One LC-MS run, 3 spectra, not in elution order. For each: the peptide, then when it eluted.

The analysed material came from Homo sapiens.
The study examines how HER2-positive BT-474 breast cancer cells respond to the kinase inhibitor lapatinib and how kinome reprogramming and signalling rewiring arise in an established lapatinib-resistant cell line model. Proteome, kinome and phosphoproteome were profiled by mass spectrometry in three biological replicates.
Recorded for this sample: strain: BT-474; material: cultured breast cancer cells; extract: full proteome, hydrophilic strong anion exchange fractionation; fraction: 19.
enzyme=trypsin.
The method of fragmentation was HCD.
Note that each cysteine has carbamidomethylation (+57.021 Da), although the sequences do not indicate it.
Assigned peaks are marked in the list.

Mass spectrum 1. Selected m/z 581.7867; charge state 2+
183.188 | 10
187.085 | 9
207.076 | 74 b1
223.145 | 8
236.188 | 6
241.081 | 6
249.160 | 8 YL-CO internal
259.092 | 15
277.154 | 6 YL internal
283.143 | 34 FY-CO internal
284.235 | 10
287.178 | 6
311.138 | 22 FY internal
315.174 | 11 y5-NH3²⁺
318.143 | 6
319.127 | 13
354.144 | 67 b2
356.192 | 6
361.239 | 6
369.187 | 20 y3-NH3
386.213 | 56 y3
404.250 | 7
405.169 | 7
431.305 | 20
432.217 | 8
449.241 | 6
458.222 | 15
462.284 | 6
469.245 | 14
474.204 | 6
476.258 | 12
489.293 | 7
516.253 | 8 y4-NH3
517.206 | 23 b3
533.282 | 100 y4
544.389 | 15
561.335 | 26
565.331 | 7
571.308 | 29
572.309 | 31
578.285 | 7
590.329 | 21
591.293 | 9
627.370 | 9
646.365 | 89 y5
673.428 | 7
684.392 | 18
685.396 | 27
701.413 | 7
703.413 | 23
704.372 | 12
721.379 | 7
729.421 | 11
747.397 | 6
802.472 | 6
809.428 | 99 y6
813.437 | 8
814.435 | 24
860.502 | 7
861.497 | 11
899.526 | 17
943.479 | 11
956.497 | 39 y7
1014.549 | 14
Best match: [Carbamyl]-YFYLFPNR
Confidence in the match: 99%
Recorded at 81.4 min

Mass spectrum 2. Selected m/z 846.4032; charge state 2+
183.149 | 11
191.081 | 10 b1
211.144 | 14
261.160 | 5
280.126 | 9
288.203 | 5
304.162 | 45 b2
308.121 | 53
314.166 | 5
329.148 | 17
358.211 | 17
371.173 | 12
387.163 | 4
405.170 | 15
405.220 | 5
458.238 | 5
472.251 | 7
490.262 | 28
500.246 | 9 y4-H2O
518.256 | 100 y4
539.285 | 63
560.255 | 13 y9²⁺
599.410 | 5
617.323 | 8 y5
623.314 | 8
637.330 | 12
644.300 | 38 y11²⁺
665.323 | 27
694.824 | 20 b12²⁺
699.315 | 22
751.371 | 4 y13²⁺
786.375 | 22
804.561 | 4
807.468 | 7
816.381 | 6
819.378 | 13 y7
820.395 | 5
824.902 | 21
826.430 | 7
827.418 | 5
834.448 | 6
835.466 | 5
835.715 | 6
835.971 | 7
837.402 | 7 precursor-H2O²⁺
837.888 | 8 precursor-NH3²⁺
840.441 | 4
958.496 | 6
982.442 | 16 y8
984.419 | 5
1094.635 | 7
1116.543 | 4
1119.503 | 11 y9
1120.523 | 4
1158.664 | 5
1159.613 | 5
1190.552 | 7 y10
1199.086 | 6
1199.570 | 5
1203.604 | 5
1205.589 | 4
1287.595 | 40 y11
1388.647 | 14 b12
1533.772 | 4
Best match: [Carbamyl]-FITPAHYSDVVDER
Confidence in the match: 99%
Recorded at 55.5 min

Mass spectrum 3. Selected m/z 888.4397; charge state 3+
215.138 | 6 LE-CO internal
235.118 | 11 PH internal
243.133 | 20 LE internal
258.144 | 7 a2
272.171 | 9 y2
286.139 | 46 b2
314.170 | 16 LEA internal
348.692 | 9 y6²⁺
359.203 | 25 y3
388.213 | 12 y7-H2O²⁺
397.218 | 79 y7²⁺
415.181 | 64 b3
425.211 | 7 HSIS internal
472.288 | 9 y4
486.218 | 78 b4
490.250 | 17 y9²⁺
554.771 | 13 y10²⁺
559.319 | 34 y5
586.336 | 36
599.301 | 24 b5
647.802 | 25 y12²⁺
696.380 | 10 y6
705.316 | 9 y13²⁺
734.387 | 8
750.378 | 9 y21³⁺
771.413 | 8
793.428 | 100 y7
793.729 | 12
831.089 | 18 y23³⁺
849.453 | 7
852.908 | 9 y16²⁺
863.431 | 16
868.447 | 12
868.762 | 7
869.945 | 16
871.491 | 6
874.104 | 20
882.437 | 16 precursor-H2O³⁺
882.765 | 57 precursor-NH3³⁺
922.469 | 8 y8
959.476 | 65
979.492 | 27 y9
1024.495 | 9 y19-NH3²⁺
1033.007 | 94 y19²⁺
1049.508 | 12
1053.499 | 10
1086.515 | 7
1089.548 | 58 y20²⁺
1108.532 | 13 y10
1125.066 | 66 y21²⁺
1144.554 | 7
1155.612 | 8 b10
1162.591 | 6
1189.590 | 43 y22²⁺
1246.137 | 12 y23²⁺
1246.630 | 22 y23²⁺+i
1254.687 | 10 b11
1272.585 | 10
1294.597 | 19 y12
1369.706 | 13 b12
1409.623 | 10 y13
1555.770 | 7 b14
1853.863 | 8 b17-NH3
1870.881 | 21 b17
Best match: [Carbamyl]-ELEAIFGRPVVDGEEGEPHSISPR
Confidence in the match: 99%
Recorded at 67.0 min